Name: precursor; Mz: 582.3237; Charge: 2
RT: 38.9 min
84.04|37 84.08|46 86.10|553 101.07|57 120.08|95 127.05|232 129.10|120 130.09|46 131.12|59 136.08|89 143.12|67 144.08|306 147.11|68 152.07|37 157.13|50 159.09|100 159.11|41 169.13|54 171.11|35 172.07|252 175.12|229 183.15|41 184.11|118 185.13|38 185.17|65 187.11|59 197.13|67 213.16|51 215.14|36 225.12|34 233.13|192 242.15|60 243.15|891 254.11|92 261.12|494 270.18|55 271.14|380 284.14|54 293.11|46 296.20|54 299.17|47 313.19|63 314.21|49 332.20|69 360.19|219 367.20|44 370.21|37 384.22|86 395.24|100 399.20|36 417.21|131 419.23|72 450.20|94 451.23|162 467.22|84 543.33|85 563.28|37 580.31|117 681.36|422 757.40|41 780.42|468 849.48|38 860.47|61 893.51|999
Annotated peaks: y(1) (175.12); y(3) (467.22); y(4) (580.31); y(5) (681.36); y(6) (780.42); y(7) (893.51); b(1) (172.07); b(2) (271.14); b(3) (384.22); y(3)-NH3 (450.20); y(4)-NH3 (563.28); b(2)-NH3 (254.11); b(3)-NH3 (367.20); a(1) (144.08); a(2) (243.15); internal VL-CO (185.17); internal TL-H2O (197.13); internal VL (213.16); internal TL (215.14); internal YE (293.11); internal LVT-H2O (296.20); internal LVT (314.21); Imm-E-H2O (84.04); Imm-L/I (86.10); Imm-Y (136.08)
Possible sequences:
  [Carbamidomethyl]-NVLVTLYER, likely, 80%

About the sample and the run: The sample was taken from Mus musculus. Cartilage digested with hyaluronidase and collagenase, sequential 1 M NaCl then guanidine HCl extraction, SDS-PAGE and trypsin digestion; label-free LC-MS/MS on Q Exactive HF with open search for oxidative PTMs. Sample details: strain: C57BL/6; material: knee joint cartilage; health: osteoarthritis (anterior cruciate ligament transection). The sample was digested using trypsin. Data were collected on Q Exactive HF.